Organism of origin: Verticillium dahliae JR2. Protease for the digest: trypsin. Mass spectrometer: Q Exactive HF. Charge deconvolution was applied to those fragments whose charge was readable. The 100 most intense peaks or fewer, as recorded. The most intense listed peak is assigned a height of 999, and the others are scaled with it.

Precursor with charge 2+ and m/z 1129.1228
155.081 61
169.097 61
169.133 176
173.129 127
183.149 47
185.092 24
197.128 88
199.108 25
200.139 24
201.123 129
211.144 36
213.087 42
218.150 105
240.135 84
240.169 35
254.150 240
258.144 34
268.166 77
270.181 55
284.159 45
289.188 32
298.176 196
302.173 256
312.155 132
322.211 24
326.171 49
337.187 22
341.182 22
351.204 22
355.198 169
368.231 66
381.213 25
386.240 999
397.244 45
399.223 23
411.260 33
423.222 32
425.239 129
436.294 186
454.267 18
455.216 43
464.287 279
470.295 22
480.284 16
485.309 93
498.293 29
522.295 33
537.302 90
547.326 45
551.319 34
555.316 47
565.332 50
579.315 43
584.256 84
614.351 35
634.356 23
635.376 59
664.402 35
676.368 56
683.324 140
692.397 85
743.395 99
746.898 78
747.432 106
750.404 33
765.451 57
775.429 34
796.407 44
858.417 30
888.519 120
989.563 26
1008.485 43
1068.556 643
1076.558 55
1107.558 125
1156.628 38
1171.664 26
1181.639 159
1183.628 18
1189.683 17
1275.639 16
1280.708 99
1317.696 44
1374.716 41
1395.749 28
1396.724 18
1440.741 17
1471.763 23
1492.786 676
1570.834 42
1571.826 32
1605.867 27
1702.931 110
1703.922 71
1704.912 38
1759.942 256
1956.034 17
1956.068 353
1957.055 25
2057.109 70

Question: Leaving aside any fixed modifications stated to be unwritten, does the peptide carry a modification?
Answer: The answer is no.

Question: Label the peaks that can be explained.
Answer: 218.150 -> y(2), 289.188 -> y(3), 386.240 -> y(4), 485.309 -> y(5), 614.351 -> y(6), 743.395 -> y(7), 858.417 -> y(8), 1068.556 -> y(10), 1181.639 -> y(11), 1280.708 -> y(12), 1395.749 -> y(13), 1492.786 -> y(14), 746.898 -> y(14)++, 1605.867 -> y(15), 1702.931 -> y(16), 1759.942 -> y(17), 1956.068 -> y(19), 2057.109 -> y(20), 201.123 -> b(2), 302.173 -> b(3), 399.223 -> b(4), 498.293 -> b(5), 555.316 -> b(6), 765.451 -> b(8), 1189.683 -> b(12), 200.139 -> y(2)-H2O, 368.231 -> y(4)-H2O, 284.159 -> b(3)-H2O, 381.213 -> b(4)-H2O, 480.284 -> b(5)-H2O, 537.302 -> b(6)-H2O, 634.356 -> b(7)-H2O, 747.432 -> b(8)-H2O, 1171.664 -> b(12)-H2O, 173.129 -> a(2), 470.295 -> a(5), 155.081 -> internal GP, 169.097 -> internal PA, 169.133 -> internal PV-CO, 183.149 -> internal PL-CO, 185.092 -> internal PD-CO, 197.128 -> internal PV, 199.108 -> internal TP, 211.144 -> internal PL, 213.087 -> internal PD, 240.135 -> internal PAA, 254.150 -> internal PVG, 268.166 -> internal GPL, 298.176 -> internal TPV, 312.155 -> internal PDV, 326.171 -> internal LPD, 351.204 -> internal PVGP, 355.198 -> internal TPVG, 411.260 -> internal ITPV, 423.222 -> internal PLPD, 425.239 -> internal LPDV, 455.216 -> internal PLDE, 464.287 -> internal PVGPL, 522.295 -> internal PLPDV, 584.256 -> internal PLDEE, 635.376 -> internal PLPDVL, 683.324 -> internal PLDEEV, 1703.922 -> y(16) M+1, 1704.912 -> y(16) M+2, 1957.055 -> y(19) M+1

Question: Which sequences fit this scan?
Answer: SITPVGPLPDVLPLDEEVPAAK
How sure: high, 99%

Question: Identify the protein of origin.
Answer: GST C-terminal domain-containing protein (BJF96_g2439, A0A2J8DIH4), residues 322 to 343.

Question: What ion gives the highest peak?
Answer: The ion at m/z 386.240 is y(4), corresponding to the last 4 residues (PAAK), charge 1+.

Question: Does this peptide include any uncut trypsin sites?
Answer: No site was missed.

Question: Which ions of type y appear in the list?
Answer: y2, y3, y4, y5, y6, y7, y8, y10, y11, y12, y13, y14, y15, y16, y17, y19 and y20.